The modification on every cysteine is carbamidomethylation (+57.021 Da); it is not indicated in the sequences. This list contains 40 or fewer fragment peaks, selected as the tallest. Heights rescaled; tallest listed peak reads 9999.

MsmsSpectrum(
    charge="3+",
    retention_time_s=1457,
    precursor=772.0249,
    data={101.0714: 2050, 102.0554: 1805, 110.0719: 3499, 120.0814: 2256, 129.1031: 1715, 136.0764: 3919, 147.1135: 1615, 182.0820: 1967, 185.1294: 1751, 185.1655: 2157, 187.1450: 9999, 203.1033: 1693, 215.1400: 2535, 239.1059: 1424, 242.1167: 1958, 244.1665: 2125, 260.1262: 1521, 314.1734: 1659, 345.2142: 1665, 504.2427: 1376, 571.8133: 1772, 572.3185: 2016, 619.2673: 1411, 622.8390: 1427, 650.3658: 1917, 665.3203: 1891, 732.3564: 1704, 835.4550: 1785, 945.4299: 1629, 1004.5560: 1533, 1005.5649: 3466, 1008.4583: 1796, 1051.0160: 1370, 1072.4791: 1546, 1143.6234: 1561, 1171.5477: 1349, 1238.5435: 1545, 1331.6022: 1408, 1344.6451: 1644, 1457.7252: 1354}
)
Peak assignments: 147.11: y1 +K | 665.32: y5 | 1008.46: y8 +DDI | 1238.54: y10 +TE | 129.10: y1-H2O | 260.13: y4-NH3^2+ | 945.43: b9-H2O | 101.07: Q immonium | 102.06: E immonium
Peptide call: MMLQATGETITEDDIEELM[Oxidation]K
Estimated probability: 0.60

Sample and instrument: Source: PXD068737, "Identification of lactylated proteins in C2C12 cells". The sample is from Mus musculus. Sample details: strain: C2C12; material: cells; treatment: lactate; dose: 50 mM; extract: anti-lactyl-lysine immunoprecipitation. Cleaved with trypsin. Fragment spectra were generated by HCD and measured on Orbitrap Exploris 480.